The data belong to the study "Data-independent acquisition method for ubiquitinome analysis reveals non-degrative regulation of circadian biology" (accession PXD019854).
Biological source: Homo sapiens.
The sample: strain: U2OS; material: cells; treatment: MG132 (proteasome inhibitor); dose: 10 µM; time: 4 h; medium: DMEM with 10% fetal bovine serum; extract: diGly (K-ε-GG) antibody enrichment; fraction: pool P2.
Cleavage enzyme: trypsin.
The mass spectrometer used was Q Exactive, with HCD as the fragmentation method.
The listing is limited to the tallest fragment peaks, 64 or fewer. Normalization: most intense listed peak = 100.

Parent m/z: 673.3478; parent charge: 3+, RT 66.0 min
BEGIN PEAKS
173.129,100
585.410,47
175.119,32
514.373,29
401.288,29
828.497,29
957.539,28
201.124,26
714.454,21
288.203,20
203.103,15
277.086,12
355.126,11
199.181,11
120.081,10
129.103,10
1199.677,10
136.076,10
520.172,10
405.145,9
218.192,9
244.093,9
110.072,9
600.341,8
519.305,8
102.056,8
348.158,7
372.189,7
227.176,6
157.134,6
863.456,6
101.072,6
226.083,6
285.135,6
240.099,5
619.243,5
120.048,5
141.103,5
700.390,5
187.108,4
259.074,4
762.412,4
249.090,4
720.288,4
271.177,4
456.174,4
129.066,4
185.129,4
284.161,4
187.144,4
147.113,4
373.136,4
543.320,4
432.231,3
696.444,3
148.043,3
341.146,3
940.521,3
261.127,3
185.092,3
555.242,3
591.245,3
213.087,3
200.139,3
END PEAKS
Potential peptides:
- SLM(+15.99)EQDVK(+114.04)ENEALLLR 99%
Intensity explained: 77%; Protein: Fermitin family homolog 2 (FERMT2, Q96AC1); Taxon: Homo sapiens; Measured neutral mass: 2017.022 Da; Stretches of unproven order: S1-L2, E4-D6
Labelled peaks: 101.072 = immonium Q, 102.056 = immonium E, 157.134 = internal AL-CO, 173.129 = a2, 175.119 = y1, 185.129 = internal AL, 199.181 = internal LL-CO, 201.124 = b2, 227.176 = internal LL, 244.093 = internal QD, 249.090 = internal M(+15.99)E-CO, 259.074 = internal M(+15.99)E-H2O, 261.127 = internal LM(+15.99), 271.177 = y2-NH3, 277.086 = internal M(+15.99)E, 284.161 = b3-CH4SO, 288.203 = y2, 348.158 = b3, 355.126 = internal EQD-H2O, 372.189 = internal K(+114.04)E, 373.136 = internal EQD, 401.288 = y3, 405.145 = internal M(+15.99)EQ, 514.373 = y4, 520.172 = internal M(+15.99)EQD, 585.410 = y5, 600.341 = y9++, 696.444 = y6-H2O, 714.454 = y6, 720.288 = b6, 762.412 = y12-H2O++, 828.497 = y7, 940.521 = y8-NH3, 957.539 = y8, 1199.677 = y9